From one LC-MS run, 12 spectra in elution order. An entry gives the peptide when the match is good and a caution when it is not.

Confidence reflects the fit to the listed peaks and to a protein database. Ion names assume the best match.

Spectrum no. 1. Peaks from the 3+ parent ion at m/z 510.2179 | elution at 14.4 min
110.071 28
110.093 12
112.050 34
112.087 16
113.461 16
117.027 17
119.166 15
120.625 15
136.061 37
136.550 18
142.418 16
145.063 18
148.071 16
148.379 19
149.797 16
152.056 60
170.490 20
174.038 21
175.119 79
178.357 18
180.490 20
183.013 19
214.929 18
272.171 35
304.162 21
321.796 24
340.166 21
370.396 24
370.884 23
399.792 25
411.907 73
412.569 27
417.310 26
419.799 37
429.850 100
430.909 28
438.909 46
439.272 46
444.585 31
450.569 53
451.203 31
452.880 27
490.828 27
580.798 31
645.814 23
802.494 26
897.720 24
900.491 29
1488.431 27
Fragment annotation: 112.087 -> immonium R-NH3; 175.119 -> y1; 272.171 -> y2
Candidate: [Acetyl]-METYES[Phospho]PSPLPR
Chance of being right: 35%
Next best: [Acetyl]-METYESPS[Phospho]PLPR (confidence 25%)
Observed mass: 1527.632 Da

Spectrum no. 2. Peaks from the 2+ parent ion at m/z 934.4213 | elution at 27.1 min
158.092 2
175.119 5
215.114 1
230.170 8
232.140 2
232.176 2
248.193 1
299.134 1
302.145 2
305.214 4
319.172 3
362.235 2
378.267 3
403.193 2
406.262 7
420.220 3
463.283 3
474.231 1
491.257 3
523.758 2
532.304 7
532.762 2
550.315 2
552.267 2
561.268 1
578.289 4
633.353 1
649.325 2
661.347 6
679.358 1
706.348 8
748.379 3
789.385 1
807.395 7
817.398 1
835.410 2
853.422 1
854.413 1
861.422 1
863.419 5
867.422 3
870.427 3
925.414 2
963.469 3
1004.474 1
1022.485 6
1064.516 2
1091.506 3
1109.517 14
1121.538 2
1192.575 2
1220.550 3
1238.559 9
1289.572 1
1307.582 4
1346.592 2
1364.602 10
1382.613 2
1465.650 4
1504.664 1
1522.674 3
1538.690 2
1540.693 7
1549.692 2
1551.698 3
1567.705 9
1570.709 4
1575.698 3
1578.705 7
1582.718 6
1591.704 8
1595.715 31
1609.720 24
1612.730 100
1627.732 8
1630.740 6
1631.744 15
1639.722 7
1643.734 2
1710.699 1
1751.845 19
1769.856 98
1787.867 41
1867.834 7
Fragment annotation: 158.092 -> y1-NH3; 175.119 -> y1; 215.114 -> y2-NH3; 232.140 -> y2; 302.145 -> y3-NH3; 305.214 -> whole tag; 319.172 -> y3; 378.267 -> a1; 403.193 -> y4-NH3; 406.262 -> b1; 420.220 -> y4; 463.283 -> b2; 474.231 -> y5-NH3; 491.257 -> y5; 532.304 -> b3-H3PO4; 561.268 -> y6-NH3; 578.289 -> y6; 649.325 -> y7; 661.347 -> b4-H3PO4; 706.348 -> y8; 748.379 -> b5-H3PO4; 789.385 -> y9-H2O; 807.395 -> y9; 835.410 -> b6-H3PO4; 925.414 -> precursor-H2O 2+; 963.469 -> b7-H3PO4; 1004.474 -> y11-H2O; 1022.485 -> y11; 1064.516 -> b8-H3PO4; 1091.506 -> y12-H2O; 1109.517 -> y12; 1121.538 -> b9-H3PO4; 1192.575 -> b10-H3PO4; 1220.550 -> y13-H2O; 1238.559 -> y13; 1307.582 -> y14-H3PO4; 1364.602 -> y15-H3PO4; 1867.834 -> precursor
Candidate: [TMTpro]-TGS[Phospho]ESSQTGASATSGR
Chance of being right: 80%
Next best: [TMTpro]-TGSES[Phospho]SQTGASATSGR (confidence 15%)
Protein: Eukaryotic translation initiation factor 4B (Eif4b, Q8BGD9)
Observed mass: 1866.828 Da

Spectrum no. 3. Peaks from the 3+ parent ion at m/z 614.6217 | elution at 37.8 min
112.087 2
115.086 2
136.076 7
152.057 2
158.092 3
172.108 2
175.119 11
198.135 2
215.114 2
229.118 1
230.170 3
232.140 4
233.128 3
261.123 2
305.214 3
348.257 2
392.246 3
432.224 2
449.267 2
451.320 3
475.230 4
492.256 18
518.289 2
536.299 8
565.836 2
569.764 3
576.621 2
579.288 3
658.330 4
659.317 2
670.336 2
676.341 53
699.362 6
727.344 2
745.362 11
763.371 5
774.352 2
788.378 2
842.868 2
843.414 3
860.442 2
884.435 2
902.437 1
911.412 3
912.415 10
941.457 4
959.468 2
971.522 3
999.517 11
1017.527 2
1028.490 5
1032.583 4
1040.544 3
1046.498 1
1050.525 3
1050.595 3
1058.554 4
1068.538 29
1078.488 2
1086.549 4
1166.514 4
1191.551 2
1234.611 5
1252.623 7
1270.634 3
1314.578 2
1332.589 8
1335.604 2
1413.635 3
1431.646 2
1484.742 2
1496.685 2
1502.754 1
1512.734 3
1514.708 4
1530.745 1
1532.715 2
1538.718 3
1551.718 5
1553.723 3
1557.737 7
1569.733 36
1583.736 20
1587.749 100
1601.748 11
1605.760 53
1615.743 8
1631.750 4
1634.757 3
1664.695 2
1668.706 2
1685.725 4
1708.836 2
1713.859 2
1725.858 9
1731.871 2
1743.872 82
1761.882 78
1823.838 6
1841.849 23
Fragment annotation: 112.087 -> immonium R-NH3; 136.076 -> immonium Y; 158.092 -> y1-NH3; 175.119 -> y1; 215.114 -> y2-NH3; 232.140 -> y2; 305.214 -> whole tag; 392.246 -> b1; 449.267 -> b2; 475.230 -> y4-NH3; 492.256 -> y4; 518.289 -> b3-H2O; 536.299 -> b3; 579.288 -> y5; 658.330 -> y6-H2O; 659.317 -> y6-NH3; 676.341 -> y6; 699.362 -> b4; 745.362 -> y7-H3PO4; 843.414 -> b6; 971.522 -> a7; 999.517 -> b7; 1068.538 -> b8-H3PO4; 1166.514 -> b8; 1252.623 -> b10-H3PO4; 1332.589 -> b10-H2O; 1512.734 -> b12-H3PO4; 1841.849 -> precursor
Candidate: [TMTpro]-SGSYSGRS[Phospho]PSPYGR
Chance of being right: 65%
Next best: [TMTpro]-SGSYS[Phospho]GRSPSPYGR (confidence 35%)
Protein: Cyclin-dependent kinase 12 (Cdk12, Q14AX6)
Observed mass: 1840.843 Da

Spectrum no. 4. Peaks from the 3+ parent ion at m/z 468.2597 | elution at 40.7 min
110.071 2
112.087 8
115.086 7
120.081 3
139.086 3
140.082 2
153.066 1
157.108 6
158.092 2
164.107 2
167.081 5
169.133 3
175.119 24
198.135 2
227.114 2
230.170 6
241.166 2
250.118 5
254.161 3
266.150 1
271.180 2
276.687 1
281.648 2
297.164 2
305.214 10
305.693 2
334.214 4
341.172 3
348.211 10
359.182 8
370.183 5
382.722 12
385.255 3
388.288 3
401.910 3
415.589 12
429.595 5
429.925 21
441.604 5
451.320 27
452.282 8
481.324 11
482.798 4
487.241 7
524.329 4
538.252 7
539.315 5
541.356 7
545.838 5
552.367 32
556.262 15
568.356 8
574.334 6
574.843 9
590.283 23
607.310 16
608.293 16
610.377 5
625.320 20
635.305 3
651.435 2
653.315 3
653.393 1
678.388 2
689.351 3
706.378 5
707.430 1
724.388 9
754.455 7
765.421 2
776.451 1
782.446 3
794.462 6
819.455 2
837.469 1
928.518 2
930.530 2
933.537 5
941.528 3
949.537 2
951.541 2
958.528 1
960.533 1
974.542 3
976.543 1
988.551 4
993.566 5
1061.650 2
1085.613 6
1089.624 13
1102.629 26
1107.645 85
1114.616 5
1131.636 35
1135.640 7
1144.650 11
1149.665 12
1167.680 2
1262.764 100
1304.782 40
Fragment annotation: 112.087 -> immonium R-NH3; 120.081 -> immonium F; 157.108 -> y1-H2O; 158.092 -> y1-NH3; 175.119 -> y1; 271.180 -> y4 2+; 305.214 -> whole tag; 305.693 -> y5-H3PO4 2+; 348.211 -> b3 2+; 382.722 -> b4-H3PO4 2+; 452.282 -> b1; 524.329 -> y4-NH3; 539.315 -> b2; 541.356 -> y4; 610.377 -> y5-H3PO4; 678.388 -> b3-NH3
Candidate: [TMTpro]-FSRS[Phospho]PIRR
Chance of being right: 90%
Next best: none in contention
Theoretical neutral mass: 1401.7567 Da
Precursor mass error: +0.4 ppm
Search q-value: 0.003
Protein: Protein SON (Son, Q9QX47)
Observed mass: 1401.757 Da

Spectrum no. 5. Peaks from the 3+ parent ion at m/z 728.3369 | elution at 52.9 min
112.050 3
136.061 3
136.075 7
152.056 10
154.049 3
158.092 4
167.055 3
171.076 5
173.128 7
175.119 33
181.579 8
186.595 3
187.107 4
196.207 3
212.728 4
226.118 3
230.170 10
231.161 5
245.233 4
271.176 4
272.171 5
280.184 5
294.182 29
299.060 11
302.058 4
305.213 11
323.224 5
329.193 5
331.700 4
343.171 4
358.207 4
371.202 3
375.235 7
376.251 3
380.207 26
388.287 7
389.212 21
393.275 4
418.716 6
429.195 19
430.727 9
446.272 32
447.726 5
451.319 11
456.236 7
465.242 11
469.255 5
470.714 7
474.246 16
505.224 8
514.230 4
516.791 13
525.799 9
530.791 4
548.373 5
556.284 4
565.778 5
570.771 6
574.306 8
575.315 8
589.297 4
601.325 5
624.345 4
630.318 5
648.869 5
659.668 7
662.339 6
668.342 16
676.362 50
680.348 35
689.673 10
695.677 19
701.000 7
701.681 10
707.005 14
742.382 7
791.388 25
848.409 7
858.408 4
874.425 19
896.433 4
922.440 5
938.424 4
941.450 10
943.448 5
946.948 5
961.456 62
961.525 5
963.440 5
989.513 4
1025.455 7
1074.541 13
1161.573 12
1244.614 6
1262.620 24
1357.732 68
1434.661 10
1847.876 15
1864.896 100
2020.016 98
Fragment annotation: 158.092 -> y1-NH3; 175.119 -> y1; 231.161 -> b1 2+; 271.176 -> y2-NH3; 294.182 -> b3-H3PO4 2+; 305.213 -> whole tag; 343.171 -> b3 2+; 358.207 -> y3-NH3; 375.235 -> y3; 380.207 -> b5-H3PO4 2+; 429.195 -> b5 2+; 430.727 -> b6-H3PO4 2+; 446.272 -> y4; 470.714 -> b6-H2O 2+; 474.246 -> b7-H3PO4 2+; 514.230 -> b7-H2O 2+; 530.791 -> b8-H3PO4 2+; 570.771 -> b8-H2O 2+; 574.306 -> b9-H3PO4 2+; 575.315 -> y5; 676.362 -> y6; 695.677 -> precursor-H3PO4 3+; 707.005 -> precursor-CH4SO 3+; 791.388 -> y7; 874.425 -> y8-CH4SO; 938.424 -> y8; 961.456 -> y9-CH4SO; 1025.455 -> y9; 1074.541 -> y10-CH4SO; 1161.573 -> y11-CH4SO; 1262.620 -> y12-CH4SO; 1434.661 -> y14-CH4SO
Candidate: [TMTpro]-RGS[Phospho]GDTSISM[Oxidation]DTEASIR
Chance of being right: 98%
Next best: none in contention
Theoretical neutral mass: 2181.9898 Da
Precursor mass error: -0.4 ppm
Protein: Leucine-rich repeat flightless-interacting protein 1 (Lrrfip1, Q3UZ39)
Observed mass: 2181.989 Da

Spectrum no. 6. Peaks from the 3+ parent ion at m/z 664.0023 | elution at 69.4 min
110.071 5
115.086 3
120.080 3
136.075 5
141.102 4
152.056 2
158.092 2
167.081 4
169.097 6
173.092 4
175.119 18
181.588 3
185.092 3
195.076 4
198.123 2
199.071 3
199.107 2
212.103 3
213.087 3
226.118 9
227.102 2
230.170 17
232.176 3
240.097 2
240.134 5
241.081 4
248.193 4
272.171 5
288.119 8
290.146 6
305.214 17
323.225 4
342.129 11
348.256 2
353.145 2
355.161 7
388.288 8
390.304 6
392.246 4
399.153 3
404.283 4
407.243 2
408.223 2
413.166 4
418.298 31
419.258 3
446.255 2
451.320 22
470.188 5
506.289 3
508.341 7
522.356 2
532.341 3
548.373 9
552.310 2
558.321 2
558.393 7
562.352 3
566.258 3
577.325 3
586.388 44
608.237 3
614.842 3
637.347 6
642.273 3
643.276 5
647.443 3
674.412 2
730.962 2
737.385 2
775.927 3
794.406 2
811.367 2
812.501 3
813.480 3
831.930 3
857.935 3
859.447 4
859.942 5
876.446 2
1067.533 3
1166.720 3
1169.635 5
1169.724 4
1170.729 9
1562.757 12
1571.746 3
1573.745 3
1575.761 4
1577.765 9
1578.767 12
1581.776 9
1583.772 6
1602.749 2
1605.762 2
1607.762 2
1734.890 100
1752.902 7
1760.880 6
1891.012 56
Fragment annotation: 120.080 -> immonium F; 158.092 -> y1-NH3; 175.119 -> y1; 290.146 -> y2; 305.214 -> whole tag; 419.258 -> b1; 506.289 -> b2; 566.258 -> y4; 577.325 -> b3; 737.385 -> y10-H3PO4 2+; 859.447 -> b10-H3PO4 2+; 859.942 -> b10-H3PO4 2+ M+1; 1571.746 -> y10
Candidate: [TMTpro]-NSATFK[TMTpro]S[Phospho]FEDR
Chance of being right: 50%
Next best: [TMTpro]-NSAT[Phospho]FK[TMTpro]SFEDR (confidence 40%)
Protein: Tumor protein D54 (Tpd52l2, Q9CYZ2)
Observed mass: 1988.985 Da

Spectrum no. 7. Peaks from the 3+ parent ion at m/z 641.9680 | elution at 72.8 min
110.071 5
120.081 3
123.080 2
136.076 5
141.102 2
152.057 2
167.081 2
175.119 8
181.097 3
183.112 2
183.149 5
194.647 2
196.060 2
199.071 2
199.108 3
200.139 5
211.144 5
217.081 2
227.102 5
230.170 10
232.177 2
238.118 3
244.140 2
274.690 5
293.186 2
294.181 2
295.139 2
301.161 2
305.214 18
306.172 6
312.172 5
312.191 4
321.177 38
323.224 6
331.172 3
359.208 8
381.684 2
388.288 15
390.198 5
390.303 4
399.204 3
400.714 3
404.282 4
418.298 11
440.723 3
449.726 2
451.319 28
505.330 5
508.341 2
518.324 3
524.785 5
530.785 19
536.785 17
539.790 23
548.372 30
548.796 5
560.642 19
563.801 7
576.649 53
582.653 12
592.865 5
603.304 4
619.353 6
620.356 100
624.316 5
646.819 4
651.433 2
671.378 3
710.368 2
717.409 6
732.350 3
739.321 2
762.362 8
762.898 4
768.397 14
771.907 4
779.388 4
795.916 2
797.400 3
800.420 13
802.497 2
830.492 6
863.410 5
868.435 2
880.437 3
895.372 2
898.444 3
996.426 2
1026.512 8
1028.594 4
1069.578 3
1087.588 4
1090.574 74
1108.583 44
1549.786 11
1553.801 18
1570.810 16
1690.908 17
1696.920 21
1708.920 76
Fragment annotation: 175.119 -> y1; 244.140 -> y2-H3PO4; 305.214 -> whole tag; 321.177 -> y6-H3PO4 2+; 331.172 -> y3-H3PO4; 390.303 -> a1; 418.298 -> b1; 505.330 -> b2; 620.356 -> b3; 717.409 -> b4; 739.321 -> y6; 802.497 -> a5; 830.492 -> b5; 895.372 -> y8-H3PO4; 996.426 -> y9-H3PO4; 1087.588 -> b8-H3PO4
Candidate: [TMTpro]-ISDPLTSS[Phospho]PGRSS[Phospho]R
Chance of being right: 50%
Next best: [TMTpro]-ISDPLTSS[Phospho]PGRS[Phospho]SR (confidence 20%); [TMTpro]-ISDPLTS[Phospho]SPGRSS[Phospho]R (confidence 15%); [TMTpro]-ISDPLTS[Phospho]SPGRS[Phospho]SR (confidence 5%)
Protein: DNA replication licensing factor MCM2 (Mcm2, P97310)
Observed mass: 1922.882 Da

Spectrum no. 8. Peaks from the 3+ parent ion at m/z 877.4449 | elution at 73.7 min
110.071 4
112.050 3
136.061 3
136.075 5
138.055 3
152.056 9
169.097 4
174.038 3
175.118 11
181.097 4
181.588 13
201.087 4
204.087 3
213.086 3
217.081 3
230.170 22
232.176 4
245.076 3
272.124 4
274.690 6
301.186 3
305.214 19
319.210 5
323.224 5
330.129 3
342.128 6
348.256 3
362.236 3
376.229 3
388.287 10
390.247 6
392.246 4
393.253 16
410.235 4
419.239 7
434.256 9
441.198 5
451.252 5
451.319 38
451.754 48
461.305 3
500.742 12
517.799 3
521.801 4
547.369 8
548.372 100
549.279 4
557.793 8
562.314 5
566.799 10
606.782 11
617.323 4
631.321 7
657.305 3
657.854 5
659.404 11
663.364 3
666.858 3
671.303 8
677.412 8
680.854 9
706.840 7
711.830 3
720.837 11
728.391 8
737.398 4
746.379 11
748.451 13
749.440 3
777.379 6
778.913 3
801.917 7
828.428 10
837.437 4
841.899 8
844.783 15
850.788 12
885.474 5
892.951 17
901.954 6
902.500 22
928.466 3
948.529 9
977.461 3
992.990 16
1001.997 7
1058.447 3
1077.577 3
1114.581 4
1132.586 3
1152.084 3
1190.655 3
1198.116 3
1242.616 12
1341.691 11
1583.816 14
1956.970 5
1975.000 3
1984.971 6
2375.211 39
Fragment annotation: 201.087 -> internal EA; 213.086 -> internal PD; 217.081 -> internal DE-CO; 245.076 -> internal DE; 272.124 -> internal AEA; 274.690 -> y2 2+; 305.214 -> whole tag; 330.129 -> internal EAE; 342.128 -> internal PDE; 410.235 -> b4 2+; 434.256 -> b1; 441.198 -> internal PDEV; 451.319 -> y1; 451.754 -> b5-H3PO4 2+; 500.742 -> b5 2+; 548.372 -> y2; 557.793 -> b7-H3PO4 2+; 562.314 -> b2; 606.782 -> b7 2+; 659.404 -> y3-H2O; 663.364 -> b3; 671.303 -> b8 2+; 677.412 -> y3; 711.830 -> b9-H2O 2+; 720.837 -> b9 2+; 728.391 -> b10-H3PO4 2+; 748.451 -> y4; 777.379 -> b10 2+; 828.428 -> b12-H3PO4 2+; 841.899 -> b11 2+; 844.783 -> precursor-H3PO4 3+; 892.951 -> b13-H3PO4 2+; 902.500 -> b5-H3PO4; 928.466 -> b14-H3PO4 2+; 948.529 -> y6; 977.461 -> b14 2+; 992.990 -> b15-H3PO4 2+; 1077.577 -> y7; 1114.581 -> b7-H3PO4; 1190.655 -> y8; 1984.971 -> b15-H3PO4
Candidate: [TMTpro]-EQTRT[Phospho]PDEVLEAEAEPK[TMTpro]
Chance of being right: 99%
Next best: none in contention
Theoretical neutral mass: 2629.3133 Da
Precursor mass error: -0.2 ppm
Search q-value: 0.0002
Protein: Eukaryotic translation initiation factor 4 gamma 3 (Eif4g3, Q80XI3)
Observed mass: 2629.313 Da

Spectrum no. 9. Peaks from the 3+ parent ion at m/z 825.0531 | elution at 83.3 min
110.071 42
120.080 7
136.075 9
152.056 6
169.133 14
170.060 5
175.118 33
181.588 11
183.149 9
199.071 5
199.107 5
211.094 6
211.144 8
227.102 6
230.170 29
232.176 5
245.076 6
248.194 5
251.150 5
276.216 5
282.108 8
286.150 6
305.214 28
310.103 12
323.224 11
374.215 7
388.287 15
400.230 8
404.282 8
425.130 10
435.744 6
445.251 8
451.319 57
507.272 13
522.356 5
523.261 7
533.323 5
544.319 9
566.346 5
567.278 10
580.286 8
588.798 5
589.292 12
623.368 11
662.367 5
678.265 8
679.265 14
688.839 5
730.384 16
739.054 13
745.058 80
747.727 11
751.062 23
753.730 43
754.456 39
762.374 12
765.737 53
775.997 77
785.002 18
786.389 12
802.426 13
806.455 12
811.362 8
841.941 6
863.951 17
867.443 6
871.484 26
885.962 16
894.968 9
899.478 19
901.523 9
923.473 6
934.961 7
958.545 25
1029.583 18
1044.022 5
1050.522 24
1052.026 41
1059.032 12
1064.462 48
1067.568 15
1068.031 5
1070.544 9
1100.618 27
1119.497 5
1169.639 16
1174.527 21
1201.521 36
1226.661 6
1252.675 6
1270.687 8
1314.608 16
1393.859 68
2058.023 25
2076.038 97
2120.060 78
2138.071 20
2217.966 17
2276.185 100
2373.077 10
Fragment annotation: 120.080 -> immonium F; 175.118 -> y1; 286.150 -> y2-NH3; 305.214 -> whole tag; 374.215 -> y3; 445.251 -> y4; 507.272 -> b2; 544.319 -> y5; 678.265 -> b9-H2O 2+; 754.456 -> y7; 811.362 -> b13-H3PO4 2+; 901.523 -> y8; 934.961 -> y18-H3PO4 2+; 958.545 -> y9; 1029.583 -> y10; 1100.618 -> y11; 1169.639 -> y12-H3PO4; 1270.687 -> y13-H3PO4
Candidate: [TMTpro]-SDS[Phospho]STSRTS[Phospho]AAGFPLVAAQR
Chance of being right: 45%
Next best: [TMTpro]-SDSS[Phospho]TSRTS[Phospho]AAGFPLVAAQR (confidence 20%); [TMTpro]-SDSST[Phospho]SRTS[Phospho]AAGFPLVAAQR (confidence 5%)
Observed mass: 2472.137 Da

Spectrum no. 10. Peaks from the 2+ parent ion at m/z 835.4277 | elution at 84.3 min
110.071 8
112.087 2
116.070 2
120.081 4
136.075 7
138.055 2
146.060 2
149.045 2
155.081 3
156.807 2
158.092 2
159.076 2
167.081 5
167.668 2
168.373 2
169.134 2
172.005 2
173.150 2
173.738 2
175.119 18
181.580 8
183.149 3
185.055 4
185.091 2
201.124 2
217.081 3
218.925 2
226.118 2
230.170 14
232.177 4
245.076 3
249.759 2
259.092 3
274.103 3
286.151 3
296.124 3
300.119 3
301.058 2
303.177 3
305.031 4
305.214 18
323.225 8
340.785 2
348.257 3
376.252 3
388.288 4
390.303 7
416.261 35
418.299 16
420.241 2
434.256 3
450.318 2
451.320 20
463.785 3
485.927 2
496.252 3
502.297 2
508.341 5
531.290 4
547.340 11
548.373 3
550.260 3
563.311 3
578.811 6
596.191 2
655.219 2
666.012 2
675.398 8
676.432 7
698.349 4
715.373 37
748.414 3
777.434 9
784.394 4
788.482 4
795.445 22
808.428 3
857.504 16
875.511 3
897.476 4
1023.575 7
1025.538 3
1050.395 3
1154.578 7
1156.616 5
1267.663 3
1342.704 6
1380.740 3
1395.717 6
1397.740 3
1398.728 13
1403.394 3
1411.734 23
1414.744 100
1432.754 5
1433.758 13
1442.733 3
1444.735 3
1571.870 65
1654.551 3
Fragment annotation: 112.087 -> immonium R-NH3; 158.092 -> y1-NH3; 175.119 -> y1; 286.151 -> y2-NH3; 300.119 -> internal PSD; 303.177 -> y2; 305.214 -> whole tag; 390.303 -> a1; 416.261 -> y3; 418.299 -> b1; 531.290 -> y4; 547.340 -> b2; 675.398 -> b3; 698.349 -> y6-NH3; 715.373 -> y6; 784.394 -> y7-H3PO4; 788.482 -> b4; 857.504 -> b5-H3PO4; 897.476 -> y8-H3PO4; 1025.538 -> y9-H3PO4; 1154.578 -> y10-H3PO4; 1156.616 -> b8-H3PO4
Candidate: [TMTpro]-LEQLS[Phospho]PSDLQR
Chance of being right: 99%
Next best: none in contention
Theoretical neutral mass: 1668.8409 Da
Precursor mass error: -0.0 ppm
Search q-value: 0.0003
Protein: Protein adenylyltransferase SelO, mitochondrial (Selenoo, Q9DBC0)
Observed mass: 1668.841 Da

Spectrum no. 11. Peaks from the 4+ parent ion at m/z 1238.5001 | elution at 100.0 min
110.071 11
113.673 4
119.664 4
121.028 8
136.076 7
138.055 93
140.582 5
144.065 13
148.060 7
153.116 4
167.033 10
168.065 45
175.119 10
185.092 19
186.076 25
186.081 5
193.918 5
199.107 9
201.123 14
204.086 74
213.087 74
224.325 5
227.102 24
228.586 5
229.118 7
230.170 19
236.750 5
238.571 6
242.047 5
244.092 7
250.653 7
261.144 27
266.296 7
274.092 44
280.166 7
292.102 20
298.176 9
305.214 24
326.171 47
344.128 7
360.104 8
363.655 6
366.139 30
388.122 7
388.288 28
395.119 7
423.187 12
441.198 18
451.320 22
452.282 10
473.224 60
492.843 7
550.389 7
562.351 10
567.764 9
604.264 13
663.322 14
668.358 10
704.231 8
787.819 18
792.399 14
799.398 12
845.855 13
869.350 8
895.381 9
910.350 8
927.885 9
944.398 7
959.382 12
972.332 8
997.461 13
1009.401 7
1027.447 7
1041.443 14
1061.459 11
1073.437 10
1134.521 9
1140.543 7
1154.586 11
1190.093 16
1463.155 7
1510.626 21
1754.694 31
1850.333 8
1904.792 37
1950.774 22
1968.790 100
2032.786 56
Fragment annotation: 110.071 -> immonium H; 148.060 -> y1; 261.144 -> y2; 305.214 -> whole tag; 452.282 -> b1; 473.224 -> y4; 604.264 -> y5; 668.358 -> b3; 787.819 -> b11 2+; 799.398 -> b4; 959.382 -> b14 2+; 997.461 -> b6-CH4SO; 1061.459 -> b6; 1073.437 -> b16 2+; 1134.521 -> b7-CH4SO; 1510.626 -> b11-CH4SO; 1754.694 -> b13-CH4SO; 1968.790 -> b15-CH4SO; 2032.786 -> b15
Candidate: [TMTpro]-FSEMM[Oxidation]DHM[Oxidation]GGDEDVDLPEVDGADDDSQDS[Phospho]DDEK[TMTpro]MPDLE
Chance of being right: 55%
Next best: [TMTpro]-FSEMM[Oxidation]DHM[Oxidation]GGDEDVDLPEVDGADDDS[Phospho]QDSDDEK[TMTpro]MPDLE (confidence 30%)
Protein: Prostaglandin E synthase 3 (Ptges3, Q9R0Q7)
Observed mass: 4949.971 Da

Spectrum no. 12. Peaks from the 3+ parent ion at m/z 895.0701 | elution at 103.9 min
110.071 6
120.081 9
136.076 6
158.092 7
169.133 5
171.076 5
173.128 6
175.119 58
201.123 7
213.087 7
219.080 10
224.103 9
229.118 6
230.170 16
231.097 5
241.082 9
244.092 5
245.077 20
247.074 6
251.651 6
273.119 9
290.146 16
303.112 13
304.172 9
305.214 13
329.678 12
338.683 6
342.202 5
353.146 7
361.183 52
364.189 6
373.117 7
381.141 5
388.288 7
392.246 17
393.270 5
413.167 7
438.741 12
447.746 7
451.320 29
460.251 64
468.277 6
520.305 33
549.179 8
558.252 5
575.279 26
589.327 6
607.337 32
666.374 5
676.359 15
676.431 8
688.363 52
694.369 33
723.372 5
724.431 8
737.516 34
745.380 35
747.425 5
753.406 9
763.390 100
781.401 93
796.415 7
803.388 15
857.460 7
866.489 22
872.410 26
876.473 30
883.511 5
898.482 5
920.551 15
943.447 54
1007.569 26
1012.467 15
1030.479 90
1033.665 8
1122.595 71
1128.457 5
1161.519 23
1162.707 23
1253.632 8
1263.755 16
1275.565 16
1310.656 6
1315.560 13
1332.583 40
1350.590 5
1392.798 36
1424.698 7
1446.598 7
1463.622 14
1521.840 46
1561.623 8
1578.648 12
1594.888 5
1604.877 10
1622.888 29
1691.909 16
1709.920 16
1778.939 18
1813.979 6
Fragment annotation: 158.092 -> y1-NH3; 173.128 -> internal SL-CO; 175.119 -> y1; 201.123 -> internal SL; 219.080 -> internal MS; 229.118 -> internal LD; 247.074 -> internal DM; 273.119 -> y2-NH3; 290.146 -> y2; 303.112 -> internal MGN; 305.214 -> whole tag; 342.202 -> internal LLD; 361.183 -> y3; 392.246 -> b1; 460.251 -> y4; 520.305 -> b2; 558.252 -> y5-NH3; 575.279 -> y5; 589.327 -> b3-H2O; 607.337 -> b3; 666.374 -> a4; 676.359 -> b4-H2O; 688.363 -> y6; 694.369 -> b4; 753.406 -> a5; 763.390 -> b5-H2O; 781.401 -> b5; 803.388 -> y7; 872.410 -> y8-H3PO4; 876.473 -> b6-H2O; 943.447 -> y9-H3PO4; 1007.569 -> b7; 1030.479 -> y10-H3PO4; 1122.595 -> b8; 1128.457 -> y10; 1161.519 -> y11-H3PO4; 1253.632 -> b9; 1275.565 -> y12-H3PO4; 1310.656 -> b10; 1332.583 -> y13-H3PO4; 1424.698 -> b11; 1463.622 -> y14-H3PO4; 1578.648 -> y15-H3PO4
Candidate: [TMTpro]-SQSSSLLDMGNMSAS[Phospho]DLDVADR
Chance of being right: 99%
Next best: none in contention
Theoretical neutral mass: 2682.1839 Da
Precursor mass error: +1.7 ppm
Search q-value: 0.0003
Protein: Exocyst complex component 1 (Exoc1, Q8R3S6)
Observed mass: 2682.188 Da

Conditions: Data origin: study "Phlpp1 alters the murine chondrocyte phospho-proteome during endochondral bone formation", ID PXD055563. The sample is from Mus musculus. Recorded for this sample: material: chondrocytes; extract: phosphopeptide enriched (Fe-NTA); fraction: 04. The proteins underwent trypsin digestion. MS/MS acquired on Orbitrap Fusion Lumos.